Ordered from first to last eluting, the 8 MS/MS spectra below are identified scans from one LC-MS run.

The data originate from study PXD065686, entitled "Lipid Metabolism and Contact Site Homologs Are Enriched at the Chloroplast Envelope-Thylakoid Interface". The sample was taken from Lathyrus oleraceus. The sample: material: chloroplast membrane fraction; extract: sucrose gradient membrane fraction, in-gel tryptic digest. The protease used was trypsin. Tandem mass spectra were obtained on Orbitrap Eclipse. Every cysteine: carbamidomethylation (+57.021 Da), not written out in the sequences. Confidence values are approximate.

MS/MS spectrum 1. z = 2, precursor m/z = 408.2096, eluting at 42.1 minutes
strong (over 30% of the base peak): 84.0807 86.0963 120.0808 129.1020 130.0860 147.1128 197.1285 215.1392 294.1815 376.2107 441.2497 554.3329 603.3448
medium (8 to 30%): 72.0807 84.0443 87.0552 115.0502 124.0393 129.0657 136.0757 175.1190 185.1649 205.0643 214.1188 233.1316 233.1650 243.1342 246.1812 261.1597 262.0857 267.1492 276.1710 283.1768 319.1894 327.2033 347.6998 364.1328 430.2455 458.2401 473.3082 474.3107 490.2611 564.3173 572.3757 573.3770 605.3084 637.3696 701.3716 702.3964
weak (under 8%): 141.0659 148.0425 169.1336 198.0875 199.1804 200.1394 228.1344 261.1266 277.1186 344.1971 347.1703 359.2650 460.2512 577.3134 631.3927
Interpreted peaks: 147.1128 -> y(1) +K, 294.1815 -> y(2) +F, 441.2497 -> y(3) +F, 554.3329 -> y(4) +I, 701.3716 -> y(5) +M(+15.99), 115.0502 -> b(2) +GG, 262.0857 -> b(3) +M(+15.99), 129.1020 -> y(1)-H2O, 130.0860 -> y(1)-NH3, 276.1710 -> y(2)-H2O, 637.3696 -> y(5)-CH4SO, 198.0875 -> b(3)-CH4SO, 458.2401 -> b(5)-CH4SO, 605.3084 -> b(6)-CH4SO, 87.0552 -> a(2), 376.2107 -> p-CH4SO++, 84.0807 -> imm K-NH3, 86.0963 -> imm L/I, 120.0808 -> imm F
Best match: GGM(+15.99)IFFK
Certainty: firm
Close rivals: nothing close
Formula: C39H58N8O9S | Error: -0.1 ppm | Measured neutral mass: 814.405 Da | Stretches of unproven order: none

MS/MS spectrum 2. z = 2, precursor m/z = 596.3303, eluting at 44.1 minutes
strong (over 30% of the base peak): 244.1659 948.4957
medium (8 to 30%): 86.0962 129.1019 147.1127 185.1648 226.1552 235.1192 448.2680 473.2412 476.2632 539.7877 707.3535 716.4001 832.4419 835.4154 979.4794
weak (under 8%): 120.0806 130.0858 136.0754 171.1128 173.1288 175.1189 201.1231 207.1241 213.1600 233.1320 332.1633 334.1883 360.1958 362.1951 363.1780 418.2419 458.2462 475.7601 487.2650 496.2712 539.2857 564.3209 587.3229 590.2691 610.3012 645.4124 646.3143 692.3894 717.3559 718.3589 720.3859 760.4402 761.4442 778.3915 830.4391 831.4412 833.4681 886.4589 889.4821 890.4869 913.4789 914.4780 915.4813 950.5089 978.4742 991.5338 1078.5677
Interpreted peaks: 147.1127 -> y(1) +K, 244.1659 -> y(2) +P, 716.4001 -> y(6), 950.5089 -> y(8) +PH, 475.7601 -> y(8)++, 1078.5677 -> y(10) +GA, 539.7877 -> y(10)++, 171.1128 -> b(2) +IG, 476.2632 -> b(5) +APH, 720.3859 -> b(7) +PF, 833.4681 -> b(8) +I, 948.4957 -> b(9) +D, 129.1019 -> y(1)-H2O, 130.0858 -> y(1)-NH3, 226.1552 -> y(2)-H2O, 458.2462 -> b(5)-H2O, 448.2680 -> a(5), 692.3894 -> a(7), 587.3229 -> p-H2O++, 207.1241 -> internal-PH-CO, 235.1192 -> internal-PH, 363.1780 -> internal-GAPH, 473.2412 -> internal-PFID, 707.3535 -> internal-PHPFID, 86.0962 -> imm L/I, 120.0806 -> imm F
Best match: IGAPHPFIDPK
Certainty: firm
Close rivals: nothing close
Formula: C57H86N14O14 | Error: +1.1 ppm | Taxon: Pisum sativum | Measured neutral mass: 1190.646 Da | Stretches of unproven order: P4-H5, P6-F7

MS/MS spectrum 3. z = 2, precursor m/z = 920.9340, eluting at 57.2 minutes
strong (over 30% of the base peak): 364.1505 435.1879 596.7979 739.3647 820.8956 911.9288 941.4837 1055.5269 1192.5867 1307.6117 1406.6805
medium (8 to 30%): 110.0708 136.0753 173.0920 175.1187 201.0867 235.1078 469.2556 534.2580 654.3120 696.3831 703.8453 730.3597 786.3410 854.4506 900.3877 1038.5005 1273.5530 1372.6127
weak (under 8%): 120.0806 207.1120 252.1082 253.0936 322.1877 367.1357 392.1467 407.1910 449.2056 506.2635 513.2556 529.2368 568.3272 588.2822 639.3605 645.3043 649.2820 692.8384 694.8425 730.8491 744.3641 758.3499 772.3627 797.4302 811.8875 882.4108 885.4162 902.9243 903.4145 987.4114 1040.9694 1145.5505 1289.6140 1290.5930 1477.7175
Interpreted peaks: 175.1187 -> y(1) +R, 322.1877 -> y(2) +F, 469.2556 -> y(3) +F, 568.3272 -> y(4) +V, 639.3605 -> y(5) +A, 696.3831 -> y(6) +G, 797.4302 -> y(7) +T, 854.4506 -> y(8) +G, 941.4837 -> y(9) +S, 1055.5269 -> y(10) +N, 1192.5867 -> y(11) +H, 596.7979 -> y(11)++, 1307.6117 -> y(12) +D, 654.3120 -> y(12)++, 1406.6805 -> y(13) +V, 703.8453 -> y(13)++, 1477.7175 -> y(14) +A, 739.3647 -> y(14)++, 820.8956 -> y(15)++ +Y, 885.4162 -> y(16)++ +E, 201.0867 -> b(2) +AE, 364.1505 -> b(3) +Y, 435.1879 -> b(4) +A, 534.2580 -> b(5) +V, 649.2820 -> b(6) +D, 786.3410 -> b(7) +H, 900.3877 -> b(8) +N, 987.4114 -> b(9) +S, 1273.5530 -> b(13), 1372.6127 -> b(14) +V, 1038.5005 -> y(10)-NH3, 588.2822 -> y(11)-NH3++, 1289.6140 -> y(12)-H2O, 1290.5930 -> y(12)-NH3, 645.3043 -> y(12)-H2O++, 694.8425 -> y(13)-H2O++, 730.3597 -> y(14)-H2O++, 730.8491 -> y(14)-NH3++, 811.8875 -> y(15)-H2O++, 173.0920 -> a(2), 407.1910 -> a(4), 506.2635 -> a(5), 758.3499 -> a(7), 911.9288 -> p-H2O++, 207.1120 -> internal-YA-CO, 235.1078 -> internal-YA, 252.1082 -> internal-HN, 253.0936 -> internal-DH, 367.1357 -> internal-DHN, 449.2056 -> internal-YAVD, 110.0708 -> imm H, 120.0806 -> imm F, 136.0753 -> imm Y
Best match: AEYAVDHNSGTGAVFFR
Certainty: firm
Close rivals: nothing close
Formula: C82H117N23O26 | Error: -0.3 ppm | Measured neutral mass: 1839.853 Da | Stretches of unproven order: none

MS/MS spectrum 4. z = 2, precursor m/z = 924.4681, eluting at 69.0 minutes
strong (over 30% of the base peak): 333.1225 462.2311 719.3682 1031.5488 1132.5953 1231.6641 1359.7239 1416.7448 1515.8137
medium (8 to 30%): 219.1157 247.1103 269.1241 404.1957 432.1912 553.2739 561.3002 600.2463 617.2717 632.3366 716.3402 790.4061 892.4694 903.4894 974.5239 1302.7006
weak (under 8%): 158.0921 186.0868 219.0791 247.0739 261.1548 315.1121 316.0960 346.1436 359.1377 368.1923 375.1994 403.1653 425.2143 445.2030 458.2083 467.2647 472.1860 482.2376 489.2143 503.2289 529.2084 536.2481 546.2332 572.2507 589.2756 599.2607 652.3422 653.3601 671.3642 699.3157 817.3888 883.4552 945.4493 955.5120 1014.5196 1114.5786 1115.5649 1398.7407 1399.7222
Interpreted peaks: 261.1548 -> y(2) +NK, 375.1994 -> y(3) +N, 462.2311 -> y(4) +S, 561.3002 -> y(5) +V, 632.3366 -> y(6) +A, 719.3682 -> y(7) +S, 790.4061 -> y(8) +A, 903.4894 -> y(9) +L, 974.5239 -> y(10) +A, 1031.5488 -> y(11) +G, 1132.5953 -> y(12) +T, 1231.6641 -> y(13) +V, 1302.7006 -> y(14) +A, 1359.7239 -> y(15) +G, 1416.7448 -> y(16) +G, 1515.8137 -> y(17) +V, 186.0868 -> b(2) +NA, 333.1225 -> b(3) +M(+15.99), 432.1912 -> b(4) +V, 489.2143 -> b(5) +G, 546.2332 -> b(6) +G, 617.2717 -> b(7) +A, 716.3402 -> b(8) +V, 817.3888 -> b(9) +T, 945.4493 -> b(11) +GA, 445.2030 -> y(4)-NH3, 1014.5196 -> y(11)-NH3, 1114.5786 -> y(12)-H2O, 1115.5649 -> y(12)-NH3, 671.3642 -> y(15)-H2O++, 1398.7407 -> y(16)-H2O, 1399.7222 -> y(16)-NH3, 269.1241 -> b(3)-CH4SO, 315.1121 -> b(3)-H2O, 316.0960 -> b(3)-NH3, 368.1923 -> b(4)-CH4SO, 425.2143 -> b(5)-CH4SO, 472.1860 -> b(5)-NH3, 482.2376 -> b(6)-CH4SO, 529.2084 -> b(6)-NH3, 553.2739 -> b(7)-CH4SO, 599.2607 -> b(7)-H2O, 600.2463 -> b(7)-NH3, 652.3422 -> b(8)-CH4SO, 699.3157 -> b(8)-NH3, 158.0921 -> a(2), 404.1957 -> a(4), 589.2756 -> a(7), 892.4694 -> p-CH4SO++, 219.0791 -> internal-AM(+15.99), 219.1157 -> internal-M(+15.99)V-CO, 247.1103 -> internal-M(+15.99)V
Best match: NAM(+15.99)VGGAVTGALASAVSNNK
Certainty: firm
Close rivals: nothing close
Formula: C75H130N24O28S | Error: +0.5 ppm | Taxon: Pisum sativum | Measured neutral mass: 1846.922 Da | Stretches of unproven order: N1-A2, N19-K20

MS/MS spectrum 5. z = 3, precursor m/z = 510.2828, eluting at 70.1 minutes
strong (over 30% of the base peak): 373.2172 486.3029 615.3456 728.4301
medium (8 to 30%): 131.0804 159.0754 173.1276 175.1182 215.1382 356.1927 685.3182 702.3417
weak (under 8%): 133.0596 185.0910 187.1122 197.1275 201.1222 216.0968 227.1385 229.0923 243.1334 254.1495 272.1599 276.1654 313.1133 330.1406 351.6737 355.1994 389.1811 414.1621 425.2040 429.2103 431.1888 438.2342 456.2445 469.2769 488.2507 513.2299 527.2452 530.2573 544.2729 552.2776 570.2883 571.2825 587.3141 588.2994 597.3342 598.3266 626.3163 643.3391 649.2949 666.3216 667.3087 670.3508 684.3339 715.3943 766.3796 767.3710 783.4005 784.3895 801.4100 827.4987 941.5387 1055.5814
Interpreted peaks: 175.1182 -> y(1) +R, 276.1654 -> y(2) +T, 373.2172 -> y(3) +P, 187.1122 -> y(3)++, 486.3029 -> y(4) +L, 615.3456 -> y(5) +E, 728.4301 -> y(6) +I, 827.4987 -> y(7) +V, 941.5387 -> y(8) +N, 1055.5814 -> y(9) +N, 159.0754 -> b(2) +SA, 272.1599 -> b(3) +L, 588.2994 -> b(6) +TTN, 702.3417 -> b(7) +N, 801.4100 -> b(8) +V, 356.1927 -> y(3)-NH3, 469.2769 -> y(4)-NH3, 597.3342 -> y(5)-H2O, 598.3266 -> y(5)-NH3, 254.1495 -> b(3)-H2O, 355.1994 -> b(4)-H2O, 456.2445 -> b(5)-H2O, 570.2883 -> b(6)-H2O, 684.3339 -> b(7)-H2O, 685.3182 -> b(7)-NH3, 783.4005 -> b(8)-H2O, 784.3895 -> b(8)-NH3, 131.0804 -> a(2), 197.1275 -> internal-LT-H2O, 215.1382 -> internal-LT, 216.0968 -> internal-TN, 229.0923 -> internal-NN, 243.1334 -> internal-IE, 330.1406 -> internal-TNN, 429.2103 -> internal-TNNV, 431.1888 -> internal-TTNN
Best match: SALTTNNVIELPTR
Certainty: firm
Close rivals: nothing close
Formula: C65H113N19O23 | Error: +0.6 ppm | Taxon: Pisum sativum | Measured neutral mass: 1527.827 Da | Stretches of unproven order: S1-A2

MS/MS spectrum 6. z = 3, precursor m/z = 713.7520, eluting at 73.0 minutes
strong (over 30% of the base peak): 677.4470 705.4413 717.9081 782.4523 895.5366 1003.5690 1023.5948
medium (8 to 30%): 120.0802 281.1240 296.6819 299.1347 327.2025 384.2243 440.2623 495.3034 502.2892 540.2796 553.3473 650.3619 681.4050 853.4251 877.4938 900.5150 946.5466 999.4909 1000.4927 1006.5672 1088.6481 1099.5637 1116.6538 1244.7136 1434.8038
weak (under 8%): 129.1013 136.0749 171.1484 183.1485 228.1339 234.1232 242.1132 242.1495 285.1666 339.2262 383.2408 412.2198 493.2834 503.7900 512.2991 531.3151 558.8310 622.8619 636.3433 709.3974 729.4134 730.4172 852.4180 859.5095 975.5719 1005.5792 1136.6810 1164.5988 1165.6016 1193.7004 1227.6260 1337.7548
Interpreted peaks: 383.2408 -> y(3) +HVK, 440.2623 -> y(4) +G, 553.3473 -> y(5) +L, 681.4050 -> y(6) +Q, 782.4523 -> y(7) +T, 895.5366 -> y(8) +I, 1023.5948 -> y(9) +Q, 512.2991 -> y(9)++, 1136.6810 -> y(10) +I, 1193.7004 -> y(11) +G, 1337.7548 -> y(13) +GS, 1434.8038 -> y(14) +P, 717.9081 -> y(14)++, 285.1666 -> b(3) +AGR, 495.3034 -> b(5) +PI, 296.6819 -> b(6)++ +P, 705.4413 -> b(7) +I, 859.5095 -> b(9) +PG, 946.5466 -> b(10) +S, 1003.5690 -> b(11) +G, 502.2892 -> b(11)++, 1116.6538 -> b(12) +I, 558.8310 -> b(12)++, 1244.7136 -> b(13) +Q, 622.8619 -> b(13)++, 129.1013 -> y(1)-H2O, 1005.5792 -> y(9)-H2O, 1006.5672 -> y(9)-NH3, 503.7900 -> y(9)-NH3++, 709.3974 -> y(14)-NH3++, 493.2834 -> b(11)-H2O++, 677.4470 -> a(7), 975.5719 -> a(11), 242.1132 -> internal-PGS, 242.1495 -> internal-IQ, 299.1347 -> internal-PGSG, 412.2198 -> internal-PGSGI, 540.2796 -> internal-PGSGIQ
Best match: AGRPIPIPGSGIQITQLGHVK
Certainty: firm
Close rivals: nothing close
Formula: C96H163N29O26 | Error: +0.8 ppm | Taxon: Pisum sativum | Measured neutral mass: 2138.234 Da | Stretches of unproven order: A1-R3, P4-I5, H19-K21

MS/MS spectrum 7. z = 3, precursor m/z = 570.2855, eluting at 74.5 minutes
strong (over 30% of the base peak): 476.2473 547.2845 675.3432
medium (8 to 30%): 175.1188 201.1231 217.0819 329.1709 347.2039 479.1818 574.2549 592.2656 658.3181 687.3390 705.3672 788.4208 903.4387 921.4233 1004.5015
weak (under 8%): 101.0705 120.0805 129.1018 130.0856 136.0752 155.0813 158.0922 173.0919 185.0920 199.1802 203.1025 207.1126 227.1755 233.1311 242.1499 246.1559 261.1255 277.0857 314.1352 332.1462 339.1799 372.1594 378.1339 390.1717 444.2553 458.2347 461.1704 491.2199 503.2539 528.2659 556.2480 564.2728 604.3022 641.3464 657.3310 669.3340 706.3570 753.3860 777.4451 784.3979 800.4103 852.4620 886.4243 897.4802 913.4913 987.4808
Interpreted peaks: 175.1188 -> y(1) +R, 246.1559 -> y(2) +A, 347.2039 -> y(3) +T, 476.2473 -> y(4) +E, 547.2845 -> y(5) +A, 675.3432 -> y(6) +Q, 788.4208 -> y(7) +L, 1004.5015 -> y(9) +TD, 203.1025 -> b(2) +TT, 332.1462 -> b(3) +E, 479.1818 -> b(4) +M(+15.99), 592.2656 -> b(5) +L, 921.4233 -> b(8) +ITD, 158.0922 -> y(1)-NH3, 458.2347 -> y(4)-H2O, 657.3310 -> y(6)-H2O, 658.3181 -> y(6)-NH3, 329.1709 -> y(6)-H2O++, 886.4243 -> y(8)-NH3, 987.4808 -> y(9)-NH3, 185.0920 -> b(2)-H2O, 314.1352 -> b(3)-H2O, 461.1704 -> b(4)-H2O, 528.2659 -> b(5)-CH4SO, 574.2549 -> b(5)-H2O, 641.3464 -> b(6)-CH4SO, 687.3390 -> b(6)-H2O, 564.2728 -> a(5), 155.0813 -> internal-TA-H2O, 173.0919 -> internal-TA, 199.1802 -> internal-LI-CO, 217.0819 -> internal-TD, 227.1755 -> internal-LI, 233.1311 -> internal-M(+15.99)L-CO, 242.1499 -> internal-LQ, 261.1255 -> internal-M(+15.99)L, 277.0857 -> internal-EM(+15.99), 372.1594 -> internal-EM(+15.99)L-H2O, 378.1339 -> internal-TEM(+15.99), 390.1717 -> internal-EM(+15.99)L, 491.2199 -> internal-TEM(+15.99)L, 503.2539 -> internal-EM(+15.99)LI, 101.0705 -> imm Q
Best match: TTEM(+15.99)LITDLQAETAR
Certainty: firm
Close rivals: nothing close
Formula: C70H121N19O28S | Error: -0.1 ppm | Taxon: Pisum sativum | Measured neutral mass: 1707.835 Da | Stretches of unproven order: T7-D8

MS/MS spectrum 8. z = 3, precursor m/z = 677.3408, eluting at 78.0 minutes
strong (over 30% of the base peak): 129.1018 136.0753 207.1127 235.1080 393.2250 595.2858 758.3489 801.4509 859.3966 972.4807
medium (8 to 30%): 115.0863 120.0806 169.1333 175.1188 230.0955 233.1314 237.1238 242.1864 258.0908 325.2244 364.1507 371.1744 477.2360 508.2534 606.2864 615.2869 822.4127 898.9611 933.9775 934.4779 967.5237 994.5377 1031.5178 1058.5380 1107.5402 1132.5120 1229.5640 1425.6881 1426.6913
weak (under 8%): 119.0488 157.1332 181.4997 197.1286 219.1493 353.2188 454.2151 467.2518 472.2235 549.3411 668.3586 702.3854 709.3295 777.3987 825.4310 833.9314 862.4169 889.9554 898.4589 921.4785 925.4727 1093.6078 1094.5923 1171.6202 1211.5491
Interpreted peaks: 175.1188 -> y(1) +R, 393.2250 -> y(3) +AF, 508.2534 -> y(4) +D, 595.2858 -> y(5) +S, 758.3489 -> y(6) +Y, 859.3966 -> y(7) +T, 972.4807 -> y(8) +L, 1132.5120 -> y(9) +C, 1229.5640 -> y(10) +P, 615.2869 -> y(10)++, 1425.6881 -> y(12) +PV, 777.3987 -> y(13)++ +K, 833.9314 -> y(14)++ +L, 898.4589 -> y(15)++ +E, 933.9775 -> y(16)++ +A, 235.1080 -> b(2) +YA, 364.1507 -> b(3) +E, 477.2360 -> b(4) +L, 702.3854 -> b(6) +KP, 801.4509 -> b(7) +V, 1058.5380 -> b(9) +PC, 1171.6202 -> b(10) +L, 1211.5491 -> y(10)-H2O, 606.2864 -> y(10)-H2O++, 825.4310 -> y(14)-NH3++, 925.4727 -> y(16)-NH3++, 207.1127 -> a(2), 169.1333 -> internal-PV-CO, 197.1286 -> internal-PV, 230.0955 -> internal-PC-CO, 242.1864 -> internal-LK, 258.0908 -> internal-PC, 325.2244 -> internal-KPV, 371.1744 -> internal-PCL, 454.2151 -> internal-PVPC, 472.2235 -> internal-PCLT, 120.0806 -> imm F, 136.0753 -> imm Y, 898.9611 -> y(15)++ 13C, 934.4779 -> y(16)++ 13C, 1426.6913 -> y(12) 13C
Best match: YAELKPVPCLTYSDAFR
Certainty: firm
Close rivals: nothing close
Formula: C93H140N22O27S | Error: +1.3 ppm | Taxon: Pisum sativum | Measured neutral mass: 2029.001 Da | Stretches of unproven order: A15-F16